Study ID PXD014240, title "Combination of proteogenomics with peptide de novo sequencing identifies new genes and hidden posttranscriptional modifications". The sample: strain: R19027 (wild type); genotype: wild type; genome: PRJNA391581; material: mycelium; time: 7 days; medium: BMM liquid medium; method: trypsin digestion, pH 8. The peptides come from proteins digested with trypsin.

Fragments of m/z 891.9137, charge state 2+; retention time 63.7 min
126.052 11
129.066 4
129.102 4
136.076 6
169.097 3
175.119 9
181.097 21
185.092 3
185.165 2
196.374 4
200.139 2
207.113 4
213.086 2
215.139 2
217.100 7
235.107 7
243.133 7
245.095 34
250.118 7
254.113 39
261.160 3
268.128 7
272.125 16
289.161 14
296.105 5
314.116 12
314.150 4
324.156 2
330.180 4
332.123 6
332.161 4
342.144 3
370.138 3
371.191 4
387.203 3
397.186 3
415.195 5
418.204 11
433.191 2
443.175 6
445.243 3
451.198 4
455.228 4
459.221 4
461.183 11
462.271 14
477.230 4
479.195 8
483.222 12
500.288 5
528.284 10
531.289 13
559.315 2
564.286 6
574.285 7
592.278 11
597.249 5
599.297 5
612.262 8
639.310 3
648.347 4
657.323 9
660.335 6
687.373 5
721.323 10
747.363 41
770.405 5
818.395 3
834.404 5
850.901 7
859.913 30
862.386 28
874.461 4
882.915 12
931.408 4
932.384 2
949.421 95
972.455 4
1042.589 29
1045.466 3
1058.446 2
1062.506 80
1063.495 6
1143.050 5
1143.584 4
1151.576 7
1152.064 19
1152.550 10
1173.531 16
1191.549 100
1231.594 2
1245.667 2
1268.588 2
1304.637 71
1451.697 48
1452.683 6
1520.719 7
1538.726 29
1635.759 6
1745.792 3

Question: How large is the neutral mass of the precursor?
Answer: The neutral mass is 1781.813 Da, from (m/z − 1.00728) × 2.

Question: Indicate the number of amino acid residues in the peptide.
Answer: Its length is 15 residues.

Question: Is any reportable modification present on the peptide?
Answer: Yes, the peptide bears oxidation on M1.

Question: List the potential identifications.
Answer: M[+15.9949]PSFLELSDSEIENR (prob. 99%)

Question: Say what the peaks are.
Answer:
mz,ion
175.119,y1
289.161,y2
418.204,y3
531.289,y4
660.335,y5
747.363,y6
862.386,y7
949.421,y8
1062.506,y9
1191.549,y10
1304.637,y11
1451.697,y12
1538.726,y13
818.395,y14++
245.095,b2
332.123,b3
479.195,b4
592.278,b5
721.323,b6
834.404,b7
931.408,y8-H2O
932.384,y8-NH3
1173.531,y10-H2O
1520.719,y13-H2O
181.097,b2-CH4SO
268.128,b3-CH4SO
314.116,b3-H2O
415.195,b4-CH4SO
461.183,b4-H2O
528.284,b5-CH4SO
657.323,b6-CH4SO
770.405,b7-CH4SO
217.100,a2
451.198,a4
564.286,a5
859.913,p-CH4SO++
882.915,p-H2O++
185.092,int. PS
207.113,int. SF-CO
215.139,int. LE-CO
235.107,int. SF
243.133,int. LE
261.160,int. FL
314.150,int. PSF-H2O
332.161,int. PSF
445.243,int. PSFL
477.230,int. SFLE
574.285,int. PSFLE
687.373,int. PSFLEL

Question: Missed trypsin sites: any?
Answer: The peptide contains none.